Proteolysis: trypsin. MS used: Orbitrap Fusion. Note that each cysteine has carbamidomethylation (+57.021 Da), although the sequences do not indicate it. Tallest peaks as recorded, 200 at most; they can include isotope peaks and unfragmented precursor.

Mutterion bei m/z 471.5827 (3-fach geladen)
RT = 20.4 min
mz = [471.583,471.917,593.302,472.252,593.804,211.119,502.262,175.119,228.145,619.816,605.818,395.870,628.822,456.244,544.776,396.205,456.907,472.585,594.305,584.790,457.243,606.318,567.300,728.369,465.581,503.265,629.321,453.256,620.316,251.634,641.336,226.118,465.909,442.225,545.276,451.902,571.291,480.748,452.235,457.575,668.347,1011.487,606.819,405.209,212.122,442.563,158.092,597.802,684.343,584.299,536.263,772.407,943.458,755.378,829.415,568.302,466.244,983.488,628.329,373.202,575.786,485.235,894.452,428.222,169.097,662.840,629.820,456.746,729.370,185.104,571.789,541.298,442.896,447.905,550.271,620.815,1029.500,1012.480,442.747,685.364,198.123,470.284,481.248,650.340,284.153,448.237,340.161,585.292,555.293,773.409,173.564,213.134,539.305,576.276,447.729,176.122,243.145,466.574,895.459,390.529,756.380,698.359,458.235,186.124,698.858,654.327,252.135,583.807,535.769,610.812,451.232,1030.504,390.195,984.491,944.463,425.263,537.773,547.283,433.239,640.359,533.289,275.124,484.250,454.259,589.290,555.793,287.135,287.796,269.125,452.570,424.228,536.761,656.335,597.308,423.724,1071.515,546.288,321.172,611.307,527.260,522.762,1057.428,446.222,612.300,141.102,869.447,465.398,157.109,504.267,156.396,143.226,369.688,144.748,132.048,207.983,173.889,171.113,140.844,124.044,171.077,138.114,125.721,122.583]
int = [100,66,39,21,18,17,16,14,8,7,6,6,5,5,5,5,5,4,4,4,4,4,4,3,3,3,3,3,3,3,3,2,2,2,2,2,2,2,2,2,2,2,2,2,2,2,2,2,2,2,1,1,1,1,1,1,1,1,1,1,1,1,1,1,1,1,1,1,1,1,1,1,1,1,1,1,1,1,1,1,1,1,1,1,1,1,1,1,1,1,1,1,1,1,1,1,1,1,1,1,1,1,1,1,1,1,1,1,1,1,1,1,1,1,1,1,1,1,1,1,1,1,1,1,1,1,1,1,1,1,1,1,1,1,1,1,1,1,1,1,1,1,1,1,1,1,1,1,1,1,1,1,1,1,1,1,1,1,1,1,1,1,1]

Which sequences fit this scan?
ARPQNTSRPTER (very strong, 99%)

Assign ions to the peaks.
157.109 y1-H2O+ | 158.092 y1-NH3+ | 175.119 y1+ | 176.122 y1+ 13C | 198.123 int. PQ-CO | 211.119 b2-NH3+ | 212.122 b2-NH3+ 13C | 226.118 int. PQ | 228.145 b2+ | 251.634 y4++ | 252.135 y4++ 13C | 284.153 b5++ | 287.135 y2-NH3+ | 321.172 y5-NH3++ | 340.161 int. PQN | 373.202 y6++ | 395.870 y10+++ | 396.205 y10+++ 13C | 405.209 y3+ | 423.724 y7++ | 424.228 y7++ 13C | 425.263 a4+ | 447.729 b8-NH3++ | 447.905 y11+++ | 448.237 y11+++ 13C | 453.256 b4+ | 454.259 b4+ 13C | 456.244 b8++ | 456.746 b8++ 13C | 465.581 prec-H2O+++ | 465.909 prec-NH3+++ | 466.244 prec-NH3+++ 13C | 466.574 prec-NH3+++ 13C2 | 471.583 prec+++ | 471.917 prec+++ 13C | 472.252 prec+++ 13C2 | 472.585 prec+++ 13C3 | 480.748 y8++ | 481.248 y8++ 13C | 484.250 y4-H2O+ | 485.235 y4-NH3+ | 502.262 y4+ | 503.265 y4+ 13C | 504.267 y4+ 13C2 | 535.769 y9-H2O++ | 536.263 y9-NH3++ | 536.761 y9-NH3++ 13C | 539.305 a5+ | 544.776 y9++ | 545.276 y9++ 13C | 546.288 b10-H2O++ | 550.271 b5-NH3+ | 555.293 b10++ | 555.793 b10++ 13C | 567.300 b5+ | 568.302 b5+ 13C | 584.299 y10-H2O++ | 584.790 y10-NH3++ | 585.292 y10-NH3++ 13C | 593.302 y10++ | 593.804 y10++ 13C | 594.305 y10++ 13C2 | 610.812 b11-H2O++ | 619.816 b11++ | 620.316 b11++ 13C | 620.815 b11++ 13C2 | 640.359 y5-H2O+ | 641.336 y5-NH3+ | 650.340 b6-H2O+ | 662.840 y11-NH3++ | 668.347 b6+ | 684.343 int. PQNTSR | 728.369 y6-NH3+ | 729.370 y6-NH3+ 13C | 755.378 b7+ | 756.380 b7+ 13C | 829.415 y7-NH3+ | 894.452 b8-NH3+ | 895.459 b8-NH3+ 13C | 943.458 y8-NH3+ | 944.463 y8-NH3+ 13C | 1071.515 y9-NH3+